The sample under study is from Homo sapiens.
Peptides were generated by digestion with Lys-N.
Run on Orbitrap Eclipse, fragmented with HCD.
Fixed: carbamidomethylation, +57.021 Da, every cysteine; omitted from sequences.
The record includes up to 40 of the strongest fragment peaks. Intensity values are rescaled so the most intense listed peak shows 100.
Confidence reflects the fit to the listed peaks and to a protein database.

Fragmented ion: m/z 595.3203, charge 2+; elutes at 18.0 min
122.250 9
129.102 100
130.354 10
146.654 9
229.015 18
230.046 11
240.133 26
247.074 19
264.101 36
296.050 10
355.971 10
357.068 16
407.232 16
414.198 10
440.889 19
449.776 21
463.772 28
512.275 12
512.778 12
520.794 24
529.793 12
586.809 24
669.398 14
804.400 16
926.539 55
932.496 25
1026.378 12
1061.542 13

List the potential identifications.
KEKGGKNAINM (confidence 99%)

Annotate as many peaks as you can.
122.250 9 ?
129.102 100 ?
130.354 10 ?
146.654 9 ?
229.015 18 ?
230.046 11 ?
240.133 26 b2-H2O
247.074 19 y2-NH3
264.101 36 y2
296.050 10 ?
355.971 10 ?
357.068 16 ?
407.232 16 b8 2+
414.198 10 ?
440.889 19 ?
449.776 21 ?
463.772 28 b9 2+
512.275 12 b10-NH3 2+
512.778 12 b10-NH3 2+ isotope
520.794 24 b10 2+
529.793 12 ?
586.809 24 parent-NH3 2+
669.398 14 ?
804.400 16 y8
926.539 55 b9
932.496 25 y9
1026.378 12 ?
1061.542 13 y10